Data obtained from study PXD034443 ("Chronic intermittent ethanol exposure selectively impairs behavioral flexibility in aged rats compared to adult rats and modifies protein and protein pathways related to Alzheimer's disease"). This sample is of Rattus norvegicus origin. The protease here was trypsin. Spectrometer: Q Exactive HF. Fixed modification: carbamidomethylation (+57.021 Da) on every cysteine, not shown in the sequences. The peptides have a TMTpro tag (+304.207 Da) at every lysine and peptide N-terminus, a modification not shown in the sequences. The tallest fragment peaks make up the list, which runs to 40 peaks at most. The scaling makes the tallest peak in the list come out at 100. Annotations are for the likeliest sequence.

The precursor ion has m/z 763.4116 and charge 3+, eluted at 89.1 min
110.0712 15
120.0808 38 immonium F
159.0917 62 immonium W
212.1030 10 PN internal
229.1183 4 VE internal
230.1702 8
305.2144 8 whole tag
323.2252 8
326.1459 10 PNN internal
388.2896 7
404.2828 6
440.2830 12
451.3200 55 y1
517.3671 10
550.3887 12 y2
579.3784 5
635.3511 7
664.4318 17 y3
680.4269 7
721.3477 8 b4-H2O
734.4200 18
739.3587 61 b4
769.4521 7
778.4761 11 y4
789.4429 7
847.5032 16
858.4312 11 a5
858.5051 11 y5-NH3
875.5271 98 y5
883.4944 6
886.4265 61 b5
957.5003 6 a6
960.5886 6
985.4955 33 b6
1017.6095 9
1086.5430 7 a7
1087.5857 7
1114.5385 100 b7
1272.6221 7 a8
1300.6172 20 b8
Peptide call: N[-17.0265]SSYFVEWIPNNVK
Conf.: 70%
Measured neutral mass: 2287.213 Da